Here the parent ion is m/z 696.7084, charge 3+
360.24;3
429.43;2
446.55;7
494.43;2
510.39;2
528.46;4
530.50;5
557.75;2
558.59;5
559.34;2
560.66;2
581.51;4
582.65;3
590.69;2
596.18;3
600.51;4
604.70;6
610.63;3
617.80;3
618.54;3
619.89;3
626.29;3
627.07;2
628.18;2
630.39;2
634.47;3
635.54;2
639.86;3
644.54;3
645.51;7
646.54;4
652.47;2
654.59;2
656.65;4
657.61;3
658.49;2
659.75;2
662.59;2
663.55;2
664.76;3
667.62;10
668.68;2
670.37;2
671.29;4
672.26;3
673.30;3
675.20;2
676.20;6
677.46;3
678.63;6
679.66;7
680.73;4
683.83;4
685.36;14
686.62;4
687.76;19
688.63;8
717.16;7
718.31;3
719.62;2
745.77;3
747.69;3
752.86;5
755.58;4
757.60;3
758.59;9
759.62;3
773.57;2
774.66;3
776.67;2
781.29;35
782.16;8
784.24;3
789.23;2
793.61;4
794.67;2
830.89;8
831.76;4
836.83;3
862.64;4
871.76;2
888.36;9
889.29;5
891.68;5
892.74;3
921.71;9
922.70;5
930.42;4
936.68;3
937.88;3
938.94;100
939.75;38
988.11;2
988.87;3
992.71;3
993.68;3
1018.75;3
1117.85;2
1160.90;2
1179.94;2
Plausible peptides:
1. LVTDVGAVVNNDPNVSPHLK (0.99)
Formula: C91H150N26O30
Theoretical neutral mass: 2087.1011 Da
Matched intensity: 29%
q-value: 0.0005
Taxon: Selaginella moellendorffii
Measured neutral mass: 2087.103 Da
Residues whose order the peaks leave open: L1-V2, D4-V5, G6-V8, V9-K20
Marked peaks:
* 938.94 = y18(2+)
* 781.29 = y15(2+)
* 667.62 = y12(2+)
* 888.36 = y17(2+)
* 755.58 = b8

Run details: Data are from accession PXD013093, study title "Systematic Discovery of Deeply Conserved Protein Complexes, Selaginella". The sample was obtained from Selaginella moellendorffii. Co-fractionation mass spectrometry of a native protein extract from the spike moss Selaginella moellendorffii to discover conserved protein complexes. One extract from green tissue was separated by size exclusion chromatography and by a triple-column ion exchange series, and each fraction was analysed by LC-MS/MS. Recorded for this sample: run type: fraction series; material: green tissue; extract: native protein extract, size exclusion chromatography; fraction: SEC fraction 23. Proteolytic enzyme: trypsin. MS/MS acquired on Orbitrap Fusion Lumos. MS2 resolution: low (0.5 m/z tolerance).